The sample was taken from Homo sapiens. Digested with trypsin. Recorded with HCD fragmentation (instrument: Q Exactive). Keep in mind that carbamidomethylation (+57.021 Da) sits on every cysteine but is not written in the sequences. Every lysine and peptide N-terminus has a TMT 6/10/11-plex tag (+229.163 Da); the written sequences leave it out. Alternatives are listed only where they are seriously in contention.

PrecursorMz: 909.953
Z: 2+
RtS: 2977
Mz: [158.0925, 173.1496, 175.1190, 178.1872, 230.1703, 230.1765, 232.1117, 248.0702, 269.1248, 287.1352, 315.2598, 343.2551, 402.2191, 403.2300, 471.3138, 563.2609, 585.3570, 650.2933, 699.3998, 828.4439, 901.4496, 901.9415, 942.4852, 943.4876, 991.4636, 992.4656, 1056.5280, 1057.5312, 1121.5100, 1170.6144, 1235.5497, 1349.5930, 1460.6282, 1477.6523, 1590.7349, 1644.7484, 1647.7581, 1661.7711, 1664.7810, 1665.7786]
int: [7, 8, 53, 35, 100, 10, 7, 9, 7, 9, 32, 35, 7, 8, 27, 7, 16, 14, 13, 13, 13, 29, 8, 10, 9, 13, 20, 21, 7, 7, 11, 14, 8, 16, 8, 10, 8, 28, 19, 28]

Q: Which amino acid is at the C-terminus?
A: Arginine, symbol R.

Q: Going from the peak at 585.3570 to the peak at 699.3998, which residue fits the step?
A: The residue matching the gap of 114.0428 is asparagine (N), residue mass 114.0429.

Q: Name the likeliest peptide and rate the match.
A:
#1 LQNNENNISCVER 0.99

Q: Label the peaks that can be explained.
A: 158.0925 -> y1-NH3+; 175.1190 -> y1+; 230.1703 -> cleaved tag; 248.0702 -> SC internal; 287.1352 -> y2-NH3+; 315.2598 -> a1+; 343.2551 -> b1+; 403.2300 -> y3+; 471.3138 -> b2+; 563.2609 -> y4+; 585.3570 -> b3+; 650.2933 -> y5+; 699.3998 -> b4+; 828.4439 -> b5+; 942.4852 -> b6+; 943.4876 -> b6+ isotope; 991.4636 -> y8+; 1056.5280 -> b7+; 1057.5312 -> b7+ isotope

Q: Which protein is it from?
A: Complement factor H-related protein 1 (CFHR1, Q03591), residues 120 to 132; number of other genes with the same peptide: 1.

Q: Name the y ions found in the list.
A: y1, y3, y4, y5 and y8.

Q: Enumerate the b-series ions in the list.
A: b1, b2, b3, b4, b5, b6 and b7.

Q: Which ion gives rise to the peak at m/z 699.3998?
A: m/z 699.3998 is due to b4+, that is, the first 4 residues (LQNN), charge 1+.